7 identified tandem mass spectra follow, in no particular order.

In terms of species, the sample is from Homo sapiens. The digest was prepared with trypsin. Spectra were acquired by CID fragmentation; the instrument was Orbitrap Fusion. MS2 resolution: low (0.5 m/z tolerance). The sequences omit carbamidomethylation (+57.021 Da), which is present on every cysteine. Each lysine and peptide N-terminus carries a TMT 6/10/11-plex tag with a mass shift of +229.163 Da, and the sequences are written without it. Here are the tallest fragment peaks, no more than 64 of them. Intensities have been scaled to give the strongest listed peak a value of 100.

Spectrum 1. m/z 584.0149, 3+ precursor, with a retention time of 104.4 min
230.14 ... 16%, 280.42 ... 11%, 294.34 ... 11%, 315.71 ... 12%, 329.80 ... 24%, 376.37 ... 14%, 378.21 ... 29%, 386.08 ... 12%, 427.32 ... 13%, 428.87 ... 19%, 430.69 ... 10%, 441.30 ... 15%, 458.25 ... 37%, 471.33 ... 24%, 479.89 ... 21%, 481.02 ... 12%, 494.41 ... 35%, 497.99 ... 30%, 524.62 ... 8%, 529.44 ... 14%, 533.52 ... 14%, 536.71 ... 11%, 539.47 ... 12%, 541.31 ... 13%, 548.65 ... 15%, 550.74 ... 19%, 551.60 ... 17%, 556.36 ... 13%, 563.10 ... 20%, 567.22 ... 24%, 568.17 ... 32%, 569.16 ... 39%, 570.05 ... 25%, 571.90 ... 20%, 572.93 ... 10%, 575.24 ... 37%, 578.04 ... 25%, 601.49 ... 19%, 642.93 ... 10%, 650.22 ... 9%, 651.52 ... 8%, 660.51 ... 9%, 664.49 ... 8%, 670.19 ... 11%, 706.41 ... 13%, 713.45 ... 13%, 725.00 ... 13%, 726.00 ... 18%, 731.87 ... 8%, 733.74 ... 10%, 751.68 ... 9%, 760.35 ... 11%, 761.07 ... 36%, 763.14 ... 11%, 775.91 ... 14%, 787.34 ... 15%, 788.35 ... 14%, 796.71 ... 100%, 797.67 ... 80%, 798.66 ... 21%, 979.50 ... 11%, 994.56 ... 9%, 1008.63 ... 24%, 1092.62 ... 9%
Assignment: KALSELTTCLR
ID confidence: 0.99
Precursor mass error: +0.2 ppm; Matched intensity: 10%; Measured neutral mass: 1749.023 Da
Marked peaks:
m/z 494.41: b5++
m/z 329.80: b2++
m/z 601.49: b7++
m/z 979.50: y8
m/z 294.34: b1++
m/z 1092.62: y9
m/z 650.22: y5
m/z 731.87: b9++

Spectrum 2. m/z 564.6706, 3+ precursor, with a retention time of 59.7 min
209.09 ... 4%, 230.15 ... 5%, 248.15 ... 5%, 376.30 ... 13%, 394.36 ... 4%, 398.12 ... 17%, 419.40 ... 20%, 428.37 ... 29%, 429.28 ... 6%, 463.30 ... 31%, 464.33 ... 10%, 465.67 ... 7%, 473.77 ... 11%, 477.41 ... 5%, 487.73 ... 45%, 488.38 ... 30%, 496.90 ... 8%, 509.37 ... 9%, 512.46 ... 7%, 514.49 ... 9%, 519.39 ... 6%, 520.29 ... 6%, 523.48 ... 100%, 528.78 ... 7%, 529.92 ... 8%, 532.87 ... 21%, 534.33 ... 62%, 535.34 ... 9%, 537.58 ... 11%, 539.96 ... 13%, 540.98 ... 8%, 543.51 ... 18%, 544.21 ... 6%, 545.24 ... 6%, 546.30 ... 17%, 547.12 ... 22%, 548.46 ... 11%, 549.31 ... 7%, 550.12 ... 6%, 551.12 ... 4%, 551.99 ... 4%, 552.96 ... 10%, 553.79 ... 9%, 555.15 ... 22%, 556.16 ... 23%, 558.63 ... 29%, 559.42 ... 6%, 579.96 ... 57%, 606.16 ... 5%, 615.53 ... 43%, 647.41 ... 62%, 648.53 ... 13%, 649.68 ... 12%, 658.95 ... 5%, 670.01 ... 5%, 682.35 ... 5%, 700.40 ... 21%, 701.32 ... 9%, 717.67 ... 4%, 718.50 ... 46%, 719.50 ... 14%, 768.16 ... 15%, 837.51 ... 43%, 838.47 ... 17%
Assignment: NAVSVHHALASK
ID confidence: 0.99
Precursor mass error: +0.9 ppm; Matched intensity: 64%; Measured neutral mass: 1690.990 Da
Marked peaks:
m/z 523.48: b8++
m/z 534.33: y3
m/z 647.41: y4
m/z 579.96: b9++
m/z 718.50: y5
m/z 487.73: b7++
m/z 837.51: b6
m/z 615.53: b10++
m/z 463.30: y2
m/z 428.37: y6++
m/z 558.63: precursor-H2O+++
m/z 700.40: b5
m/z 419.40: b6++ or y6-H2O++
m/z 546.30: y8++
m/z 838.47: b6 M+1
m/z 719.50: y5 M+1
m/z 376.30: y1
m/z 648.53: y4 M+1
m/z 464.33: y2 M+1
m/z 535.34: y3 M+1
m/z 701.32: b5 M+1
m/z 496.90: y7++
m/z 658.95: b11++
m/z 682.35: b5-H2O

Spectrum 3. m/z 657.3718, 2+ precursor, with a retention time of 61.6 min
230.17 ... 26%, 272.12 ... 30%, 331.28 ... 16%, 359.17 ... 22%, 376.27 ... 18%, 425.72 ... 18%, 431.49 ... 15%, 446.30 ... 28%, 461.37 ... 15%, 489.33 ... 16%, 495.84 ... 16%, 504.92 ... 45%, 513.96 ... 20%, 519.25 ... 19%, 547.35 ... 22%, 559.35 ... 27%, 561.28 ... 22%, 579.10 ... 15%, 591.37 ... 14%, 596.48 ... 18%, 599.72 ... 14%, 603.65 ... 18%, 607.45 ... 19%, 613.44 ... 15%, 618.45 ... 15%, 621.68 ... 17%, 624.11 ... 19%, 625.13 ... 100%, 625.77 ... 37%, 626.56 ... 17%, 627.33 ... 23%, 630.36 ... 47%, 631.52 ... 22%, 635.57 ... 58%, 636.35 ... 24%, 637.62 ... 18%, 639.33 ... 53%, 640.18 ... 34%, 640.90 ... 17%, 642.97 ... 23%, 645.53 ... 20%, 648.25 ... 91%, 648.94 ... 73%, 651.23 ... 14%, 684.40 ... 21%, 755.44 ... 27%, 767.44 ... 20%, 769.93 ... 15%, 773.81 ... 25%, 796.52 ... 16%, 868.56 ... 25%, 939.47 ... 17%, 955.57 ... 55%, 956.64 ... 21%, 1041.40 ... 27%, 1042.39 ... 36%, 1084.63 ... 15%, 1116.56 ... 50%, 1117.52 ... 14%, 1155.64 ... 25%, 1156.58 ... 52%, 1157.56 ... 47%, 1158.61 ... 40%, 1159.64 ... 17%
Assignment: ESLAHTASLR
ID confidence: 0.99
Precursor mass error: -0.9 ppm; Matched intensity: 27%; Measured neutral mass: 1312.729 Da
Marked peaks:
m/z 648.25: precursor-H2O++
m/z 955.57: y9
m/z 630.36: b4
m/z 446.30: y4 or b2
m/z 559.35: b3
m/z 755.44: y7
m/z 868.56: y8
m/z 631.52: b4 M+1
m/z 359.17: b1
m/z 547.35: y5
m/z 956.64: y9 M+1
m/z 684.40: y6
m/z 513.96: b8++
m/z 767.44: b5
m/z 939.47: b7
m/z 331.28: a1

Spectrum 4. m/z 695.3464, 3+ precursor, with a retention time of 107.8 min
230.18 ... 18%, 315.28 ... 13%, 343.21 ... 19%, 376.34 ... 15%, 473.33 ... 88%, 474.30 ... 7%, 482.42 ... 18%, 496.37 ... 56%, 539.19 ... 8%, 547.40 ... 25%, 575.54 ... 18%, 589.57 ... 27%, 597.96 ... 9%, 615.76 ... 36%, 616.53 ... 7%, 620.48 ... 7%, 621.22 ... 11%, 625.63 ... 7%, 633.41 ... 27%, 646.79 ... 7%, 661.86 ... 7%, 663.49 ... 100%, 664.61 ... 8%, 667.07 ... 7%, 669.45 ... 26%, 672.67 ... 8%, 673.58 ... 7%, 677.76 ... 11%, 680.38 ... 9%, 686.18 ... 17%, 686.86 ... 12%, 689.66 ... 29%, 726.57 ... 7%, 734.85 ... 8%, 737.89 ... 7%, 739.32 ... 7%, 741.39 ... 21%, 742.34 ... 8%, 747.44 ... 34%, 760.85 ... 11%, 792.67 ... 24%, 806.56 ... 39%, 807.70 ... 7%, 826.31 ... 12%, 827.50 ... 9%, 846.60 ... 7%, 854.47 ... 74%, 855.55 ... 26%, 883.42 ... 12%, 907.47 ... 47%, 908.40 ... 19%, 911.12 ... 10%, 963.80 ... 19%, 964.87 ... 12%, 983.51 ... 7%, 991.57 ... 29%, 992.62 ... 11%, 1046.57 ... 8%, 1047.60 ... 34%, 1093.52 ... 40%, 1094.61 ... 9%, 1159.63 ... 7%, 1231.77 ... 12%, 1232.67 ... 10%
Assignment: YFSNIHWCNCPK
ID confidence: 0.99
Precursor mass error: +0.0 ppm; Matched intensity: 57%; Measured neutral mass: 2083.017 Da
Marked peaks:
m/z 473.33: y2
m/z 854.47: b5
m/z 496.37: b6++
m/z 907.47: y5
m/z 1093.52: y6
m/z 806.56: b10++
m/z 615.76: y7++
m/z 747.44: y4
m/z 689.66: precursor-H2O+++
m/z 991.57: b6
m/z 589.57: b7++
m/z 633.41: y3
m/z 669.45: b8++
m/z 855.55: b5 M+1
m/z 547.40: y6++
m/z 741.39: b4
m/z 908.40: y5 M+1
m/z 376.34: y1
m/z 992.62: b6 M+1
m/z 1094.61: y6 M+1
m/z 742.34: b4 M+1
m/z 672.67: y8++
m/z 1159.63: b7-H2O
m/z 474.30: y2 M+1
m/z 726.57: b9++

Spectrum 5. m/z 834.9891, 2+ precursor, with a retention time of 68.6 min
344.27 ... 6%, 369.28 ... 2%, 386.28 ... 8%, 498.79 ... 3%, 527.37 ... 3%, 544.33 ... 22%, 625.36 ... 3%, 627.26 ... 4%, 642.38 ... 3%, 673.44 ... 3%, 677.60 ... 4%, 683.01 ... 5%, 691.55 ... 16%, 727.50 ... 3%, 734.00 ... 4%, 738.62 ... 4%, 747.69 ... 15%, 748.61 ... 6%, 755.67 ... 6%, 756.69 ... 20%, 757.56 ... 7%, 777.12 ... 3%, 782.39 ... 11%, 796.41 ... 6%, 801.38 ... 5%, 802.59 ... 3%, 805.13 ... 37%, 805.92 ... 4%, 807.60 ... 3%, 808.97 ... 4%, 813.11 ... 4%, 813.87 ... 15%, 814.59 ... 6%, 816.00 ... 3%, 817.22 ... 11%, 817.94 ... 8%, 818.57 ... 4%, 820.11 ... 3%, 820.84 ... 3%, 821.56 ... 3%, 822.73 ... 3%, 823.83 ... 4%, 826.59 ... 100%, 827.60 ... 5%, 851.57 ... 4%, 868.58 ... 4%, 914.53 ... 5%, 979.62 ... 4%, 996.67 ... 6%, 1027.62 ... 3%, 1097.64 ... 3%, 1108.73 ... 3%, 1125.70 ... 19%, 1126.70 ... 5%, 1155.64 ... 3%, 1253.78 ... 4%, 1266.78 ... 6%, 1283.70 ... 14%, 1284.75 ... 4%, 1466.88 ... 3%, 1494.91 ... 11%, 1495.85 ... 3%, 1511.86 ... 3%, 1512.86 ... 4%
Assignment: RQQLLQEQQLR
ID confidence: 0.99
Precursor mass error: +0.2 ppm; Matched intensity: 34%; Measured neutral mass: 1667.964 Da
Marked peaks:
m/z 544.33: y4
m/z 1125.70: b7
m/z 691.55: b9++
m/z 1283.70: y10
m/z 1494.91: b10
m/z 386.28: b1
m/z 996.67: b6
m/z 1266.78: y10-NH3
m/z 914.53: y7
m/z 1126.70: b7 M+1
m/z 801.38: y6
m/z 1253.78: b8
m/z 868.58: b5
m/z 738.62: b4-NH3
m/z 851.57: b5-NH3
m/z 1284.75: y10 M+1
m/z 979.62: b6-NH3
m/z 1027.62: y8
m/z 642.38: b3
m/z 1466.88: a10
m/z 527.37: y4-NH3
m/z 727.50: a4
m/z 1495.85: b10 M+1
m/z 1108.73: b7-NH3
m/z 673.44: y5
m/z 1155.64: y9
m/z 625.36: b3-NH3

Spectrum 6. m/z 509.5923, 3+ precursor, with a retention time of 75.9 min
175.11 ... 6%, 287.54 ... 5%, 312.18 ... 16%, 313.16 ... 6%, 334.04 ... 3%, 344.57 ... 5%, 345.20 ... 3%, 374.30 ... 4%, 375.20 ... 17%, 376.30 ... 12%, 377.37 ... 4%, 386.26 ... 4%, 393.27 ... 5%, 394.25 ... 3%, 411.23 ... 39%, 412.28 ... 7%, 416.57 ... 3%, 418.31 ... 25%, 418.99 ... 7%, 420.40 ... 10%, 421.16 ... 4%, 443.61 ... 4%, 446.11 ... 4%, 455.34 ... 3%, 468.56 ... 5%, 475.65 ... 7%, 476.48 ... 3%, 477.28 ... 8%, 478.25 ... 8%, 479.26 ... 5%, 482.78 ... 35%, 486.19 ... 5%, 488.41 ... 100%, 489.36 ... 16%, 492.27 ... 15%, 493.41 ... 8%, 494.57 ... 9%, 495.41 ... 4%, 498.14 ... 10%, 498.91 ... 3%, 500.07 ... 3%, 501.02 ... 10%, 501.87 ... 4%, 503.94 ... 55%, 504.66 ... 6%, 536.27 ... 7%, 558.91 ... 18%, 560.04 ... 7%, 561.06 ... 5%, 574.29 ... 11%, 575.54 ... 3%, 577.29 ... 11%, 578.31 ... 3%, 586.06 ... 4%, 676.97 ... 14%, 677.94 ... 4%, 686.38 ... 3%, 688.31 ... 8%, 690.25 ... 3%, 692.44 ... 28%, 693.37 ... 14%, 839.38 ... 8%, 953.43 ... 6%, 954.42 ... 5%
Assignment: YLADM[+15.9949]NYVHR
ID confidence: 0.99
Precursor mass error: +0.0 ppm; Matched intensity: 44%; Measured neutral mass: 1525.755 Da
Marked peaks:
m/z 503.94: precursor-H2O+++
m/z 411.23: y3
m/z 692.44: b4
m/z 418.31: y6++
m/z 558.91: b7++ or y9-H2O++
m/z 312.18: y2
m/z 676.97: b9++
m/z 693.37: b4 M+1
m/z 577.29: b3
m/z 574.29: y4
m/z 420.40: b5++
m/z 688.31: y5
m/z 477.28: b6++
m/z 839.38: b5
m/z 475.65: y7++
m/z 412.28: y3 M+1
m/z 175.11: y1
m/z 953.43: b6
m/z 344.57: y5++
m/z 578.31: b3 M+1

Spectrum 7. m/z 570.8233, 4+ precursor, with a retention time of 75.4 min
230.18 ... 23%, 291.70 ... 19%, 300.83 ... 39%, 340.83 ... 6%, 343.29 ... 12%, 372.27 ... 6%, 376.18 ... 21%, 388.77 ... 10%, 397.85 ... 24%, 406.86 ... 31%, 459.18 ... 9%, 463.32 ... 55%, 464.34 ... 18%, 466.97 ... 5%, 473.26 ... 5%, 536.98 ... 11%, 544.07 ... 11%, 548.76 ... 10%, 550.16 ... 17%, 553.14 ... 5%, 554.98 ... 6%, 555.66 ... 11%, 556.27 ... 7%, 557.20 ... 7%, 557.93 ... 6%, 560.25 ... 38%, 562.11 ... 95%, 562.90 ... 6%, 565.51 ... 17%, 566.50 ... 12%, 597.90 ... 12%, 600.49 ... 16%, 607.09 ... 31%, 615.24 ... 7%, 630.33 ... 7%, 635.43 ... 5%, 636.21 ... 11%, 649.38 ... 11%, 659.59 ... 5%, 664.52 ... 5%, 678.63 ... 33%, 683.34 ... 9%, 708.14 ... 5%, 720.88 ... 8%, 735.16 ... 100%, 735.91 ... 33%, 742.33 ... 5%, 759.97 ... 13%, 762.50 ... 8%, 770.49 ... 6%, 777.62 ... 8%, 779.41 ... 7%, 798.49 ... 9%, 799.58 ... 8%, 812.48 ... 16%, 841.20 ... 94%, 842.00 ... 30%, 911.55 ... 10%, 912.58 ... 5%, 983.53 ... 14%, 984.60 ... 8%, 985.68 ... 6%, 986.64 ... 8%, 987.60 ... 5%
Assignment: TGSSSLPGRPSVIPDHSK
ID confidence: 0.99
Precursor mass error: +0.1 ppm; Matched intensity: 55%; Measured neutral mass: 2279.264 Da
Marked peaks:
m/z 735.16: b13++
m/z 562.11: b4
m/z 841.20: b15++
m/z 463.32: y2
m/z 300.83: y3++
m/z 678.63: b12++
m/z 607.09: b16+++
m/z 406.86: y5++
m/z 376.18: y1
m/z 464.34: y2 M+1
m/z 812.48: y5
m/z 600.49: y3
m/z 759.97: y12++
m/z 649.38: b5
m/z 536.98: b9++
m/z 683.34: y10++
m/z 762.50: b6